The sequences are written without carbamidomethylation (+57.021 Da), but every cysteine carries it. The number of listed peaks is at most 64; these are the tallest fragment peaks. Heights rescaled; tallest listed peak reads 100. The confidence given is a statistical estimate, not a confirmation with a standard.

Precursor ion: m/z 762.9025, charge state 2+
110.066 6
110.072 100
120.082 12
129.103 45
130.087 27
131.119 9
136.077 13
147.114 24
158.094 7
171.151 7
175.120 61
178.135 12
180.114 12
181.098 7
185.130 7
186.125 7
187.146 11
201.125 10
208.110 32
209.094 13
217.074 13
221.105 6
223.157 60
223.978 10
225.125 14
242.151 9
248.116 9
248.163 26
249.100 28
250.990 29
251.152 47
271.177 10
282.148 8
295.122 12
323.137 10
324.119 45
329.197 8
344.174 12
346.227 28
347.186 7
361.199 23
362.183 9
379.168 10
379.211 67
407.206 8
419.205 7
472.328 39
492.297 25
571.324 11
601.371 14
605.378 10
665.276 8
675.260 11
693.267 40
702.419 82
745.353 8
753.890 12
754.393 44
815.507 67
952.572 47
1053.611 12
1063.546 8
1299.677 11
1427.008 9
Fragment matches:
  110.072 imm. H
  702.419 y6
  815.507 y7
  175.120 y1
  223.157 internal HL-CO
  952.572 y8
  251.152 internal HL
  324.119 b3-NH3
  754.393 parent-NH3++
  693.267 b6-NH3
  472.328 y4
  208.110 b2-H2O
  601.371 y5
  209.094 b2-NH3
  753.890 parent-H2O++
  1053.611 y9
  1299.677 y11
  271.177 y2-NH3
  323.137 b3-H2O
  158.094 y1-NH3
  185.130 internal LA
Shortlist: {"QPDMTHLTELALR": "99%"}
PTMs: none
Bond coverage: 8 of 12
From protein: VPS35 endosomal protein-sorting factor-like (VPS35L, Q7Z3J2)
Position in protein: 944-956
Precursor neutral mass: 1523.790 Da
Residues the ladder does not order: Q1-P2, D3-M4, L10-L12

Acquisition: Taxonomy: Homo sapiens. Proteolytic enzyme: trypsin. The peptide ions were fragmented by HCD.